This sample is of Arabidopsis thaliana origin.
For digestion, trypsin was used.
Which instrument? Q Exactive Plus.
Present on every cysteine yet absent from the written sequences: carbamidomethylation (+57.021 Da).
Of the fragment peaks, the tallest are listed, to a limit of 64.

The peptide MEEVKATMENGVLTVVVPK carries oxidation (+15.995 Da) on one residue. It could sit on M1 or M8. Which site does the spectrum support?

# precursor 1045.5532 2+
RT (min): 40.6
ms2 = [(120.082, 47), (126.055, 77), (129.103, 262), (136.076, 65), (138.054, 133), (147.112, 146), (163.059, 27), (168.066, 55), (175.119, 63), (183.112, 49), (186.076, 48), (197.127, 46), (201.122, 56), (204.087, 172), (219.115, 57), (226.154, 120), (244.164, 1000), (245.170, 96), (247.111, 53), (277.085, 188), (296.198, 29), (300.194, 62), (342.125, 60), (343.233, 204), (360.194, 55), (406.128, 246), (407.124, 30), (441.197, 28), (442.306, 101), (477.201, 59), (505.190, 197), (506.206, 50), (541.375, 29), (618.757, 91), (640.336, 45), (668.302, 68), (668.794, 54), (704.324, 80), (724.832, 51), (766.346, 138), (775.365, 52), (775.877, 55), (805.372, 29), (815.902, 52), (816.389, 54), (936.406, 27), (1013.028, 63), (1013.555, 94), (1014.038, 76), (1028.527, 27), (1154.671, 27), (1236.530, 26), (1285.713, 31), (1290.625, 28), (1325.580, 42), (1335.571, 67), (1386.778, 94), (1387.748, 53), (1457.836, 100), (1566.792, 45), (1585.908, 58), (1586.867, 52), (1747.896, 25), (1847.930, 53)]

So it is M1: M[Oxidation]EEVKATMENGVLTVVVPK. It is M1, and not M8, that fits b(2) at 277.085, b(3) at 406.128 and b(4) at 505.190.

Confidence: high, 99%
What each peak is:
129.103  y(1)-H2O
147.112  y(1)
183.112  TV-H2O internal
197.127  VP internal
201.122  TV internal
226.154  y(2)-H2O
244.164  y(2)
277.085  b(2)
342.125  b(3)-CH4SO
343.233  y(3)
406.128  b(3)
441.197  b(4)-CH4SO
442.306  y(4)
477.201  a(4)
505.190  b(4)
541.375  y(5)
618.757  b(11)++
668.302  b(12)++
704.324  b(6)
724.832  b(13)++
766.346  b(14)-H2O++
775.365  b(14)++
805.372  b(7)
815.902  b(15)-H2O++
816.389  b(15)-NH3++
936.406  b(8)
1154.671  y(11)
1236.530  b(11)
1285.713  y(12)
1335.571  b(12)
1386.778  y(13)
1585.908  y(15)